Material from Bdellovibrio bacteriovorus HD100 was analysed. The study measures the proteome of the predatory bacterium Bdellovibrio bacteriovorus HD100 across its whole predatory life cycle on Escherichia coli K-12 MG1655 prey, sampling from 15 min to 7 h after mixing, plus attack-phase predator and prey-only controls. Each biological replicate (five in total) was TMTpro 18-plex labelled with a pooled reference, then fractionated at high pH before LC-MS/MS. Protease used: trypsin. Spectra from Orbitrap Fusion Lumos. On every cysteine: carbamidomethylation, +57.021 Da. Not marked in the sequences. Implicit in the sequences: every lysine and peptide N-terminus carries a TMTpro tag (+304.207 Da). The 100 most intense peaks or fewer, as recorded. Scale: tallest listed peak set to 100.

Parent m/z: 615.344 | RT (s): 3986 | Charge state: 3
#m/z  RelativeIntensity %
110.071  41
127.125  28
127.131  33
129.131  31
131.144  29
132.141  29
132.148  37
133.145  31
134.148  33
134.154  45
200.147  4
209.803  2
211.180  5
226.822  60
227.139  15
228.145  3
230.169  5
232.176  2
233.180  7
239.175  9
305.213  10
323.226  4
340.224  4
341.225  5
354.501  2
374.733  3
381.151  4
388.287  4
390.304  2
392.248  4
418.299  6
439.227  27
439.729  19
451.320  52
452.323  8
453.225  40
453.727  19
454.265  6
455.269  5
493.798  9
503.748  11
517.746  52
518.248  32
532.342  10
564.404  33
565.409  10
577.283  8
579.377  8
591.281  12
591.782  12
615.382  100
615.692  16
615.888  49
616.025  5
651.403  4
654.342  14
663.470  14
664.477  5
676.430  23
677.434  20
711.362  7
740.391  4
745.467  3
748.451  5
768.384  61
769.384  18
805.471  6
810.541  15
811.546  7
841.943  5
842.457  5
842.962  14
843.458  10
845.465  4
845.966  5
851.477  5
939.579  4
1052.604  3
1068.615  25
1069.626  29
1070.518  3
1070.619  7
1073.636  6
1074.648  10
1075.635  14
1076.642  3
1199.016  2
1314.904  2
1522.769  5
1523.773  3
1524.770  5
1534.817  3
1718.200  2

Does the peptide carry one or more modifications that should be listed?
None.

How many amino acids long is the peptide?
It has 11 residues.

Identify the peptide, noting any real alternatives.
SFDGGHEFVLK (prob. 99%)

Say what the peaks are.
b5 at 768.384, y1 at 451.320, b7^2 at 517.746, reporter at 134.154, H immonium at 110.071, b6^2 at 453.225, reporter at 132.148, y2 at 564.404, reporter at 127.131, reporter at 134.148, b7^2+i at 518.248, reporter at 133.145, reporter at 129.131, reporter at 131.144, reporter at 132.141, reporter at 127.125, b6^2+i at 453.727, b5+i at 769.384, y4 at 810.541, b3 at 654.342, y3 at 663.470, b8^2+i at 591.782, b8^2 at 591.281, cleaved tag at 305.213, y2+i at 565.409, y1+i at 452.323, y4+i at 811.546, b4 at 711.362, y3+i at 664.477, internal-GGHE at 381.151, y5 at 939.579, a5 at 740.391, b1 at 392.248

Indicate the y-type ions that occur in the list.
y1, y2, y3, y4 and y5.